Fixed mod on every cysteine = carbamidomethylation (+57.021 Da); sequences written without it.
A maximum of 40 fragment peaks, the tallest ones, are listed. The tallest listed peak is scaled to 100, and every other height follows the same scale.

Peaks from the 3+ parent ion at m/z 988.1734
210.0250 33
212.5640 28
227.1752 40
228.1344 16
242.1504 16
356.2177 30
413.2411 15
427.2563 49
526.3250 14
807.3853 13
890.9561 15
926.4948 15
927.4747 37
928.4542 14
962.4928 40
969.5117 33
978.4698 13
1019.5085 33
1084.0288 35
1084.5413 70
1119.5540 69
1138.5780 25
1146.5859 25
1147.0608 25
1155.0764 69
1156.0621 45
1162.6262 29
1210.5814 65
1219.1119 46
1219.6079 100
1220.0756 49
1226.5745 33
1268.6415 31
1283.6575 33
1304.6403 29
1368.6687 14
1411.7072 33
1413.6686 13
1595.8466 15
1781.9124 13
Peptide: ILQ[Deamidated]AVQAAEDAAGQALQQADHTWATVVR
Probability: 99%
Modifications: deamidation on Q3 | Precursor error: +1.3 ppm | Share of listed intensity explained: 67% | Precursor neutral mass: 2961.498 Da | Order taken from the database: D10-A11, G13-Q14, A15-L16, Q18-A19, H21-R28
Identified fragments:
227.1752,b(2)
228.1344,internal VQ
242.1504,internal LQ
356.2177,b(3)
413.2411,internal LQ[Deamidated]AV
427.2563,b(4)
526.3250,b(5)
890.9561,y(16)++
926.4948,y(17)++
969.5117,y(8)
1019.5085,y(19)++
1084.0288,y(20)++
1084.5413,y(9)
1119.5540,y(21)++
1138.5780,y(10)-NH3
1155.0764,y(22)++
1210.5814,y(23)-NH3++
1219.1119,y(23)++
1219.6079,y(23)++ iso1
1268.6415,y(24)++
1283.6575,y(11)
1368.6687,y(26)++
1411.7072,y(12)
1595.8466,y(14)

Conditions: Organism of origin: Homo sapiens. Sample details: material: lung tissue; clinical group: adjacent non-malignant lung tissue; method: nanoLC-MS/MS, Q Exactive Plus, data-dependent, label-free. Digestion: trypsin. Precursor fragmentation: HCD.